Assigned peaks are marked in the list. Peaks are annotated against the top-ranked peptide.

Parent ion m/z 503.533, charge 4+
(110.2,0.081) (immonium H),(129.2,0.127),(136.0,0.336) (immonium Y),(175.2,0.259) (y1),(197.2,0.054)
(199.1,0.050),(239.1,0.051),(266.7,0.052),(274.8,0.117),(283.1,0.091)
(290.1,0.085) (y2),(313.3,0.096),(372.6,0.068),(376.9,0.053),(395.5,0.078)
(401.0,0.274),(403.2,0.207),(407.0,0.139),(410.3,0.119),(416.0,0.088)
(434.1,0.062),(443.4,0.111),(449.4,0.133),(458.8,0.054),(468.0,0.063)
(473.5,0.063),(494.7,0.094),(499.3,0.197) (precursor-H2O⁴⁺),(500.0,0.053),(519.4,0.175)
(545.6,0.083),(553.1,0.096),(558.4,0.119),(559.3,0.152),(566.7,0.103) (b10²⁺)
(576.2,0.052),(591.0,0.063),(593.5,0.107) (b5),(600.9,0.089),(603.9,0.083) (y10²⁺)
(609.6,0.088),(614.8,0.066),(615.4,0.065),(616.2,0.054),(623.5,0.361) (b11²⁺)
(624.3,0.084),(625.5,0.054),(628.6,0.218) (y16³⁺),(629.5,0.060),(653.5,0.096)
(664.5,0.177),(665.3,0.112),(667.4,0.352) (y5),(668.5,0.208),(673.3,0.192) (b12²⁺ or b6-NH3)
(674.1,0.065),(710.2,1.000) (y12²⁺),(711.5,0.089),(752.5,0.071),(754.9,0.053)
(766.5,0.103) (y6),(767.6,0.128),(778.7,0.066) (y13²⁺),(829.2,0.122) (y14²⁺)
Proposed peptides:
  KLLTHPDRNGIVYTLDR (prob. 0.99)
Modifications: none
Chemical formula: C89H147N27O26
Calculated monoisotopic mass: 2010.1011 Da
Explained intensity: 44%
Cleavages seen: 10 of 16
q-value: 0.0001
Order not shown by the fragments: P6-D7, R8-G10, Y13-L15

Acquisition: This one is from Methylorubrum extorquens PA1. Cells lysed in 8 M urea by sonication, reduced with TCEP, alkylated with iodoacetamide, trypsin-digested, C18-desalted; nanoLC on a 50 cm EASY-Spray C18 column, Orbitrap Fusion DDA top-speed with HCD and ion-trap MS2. Recorded for this sample: strain: PA1; material: bacterial cells; setting: in planta (Arabidopsis thaliana phyllosphere). Digestion: trypsin. Acquisition details: instrument Orbitrap Fusion, fragmentation HCD. Fragment tolerance: 0.5 m/z.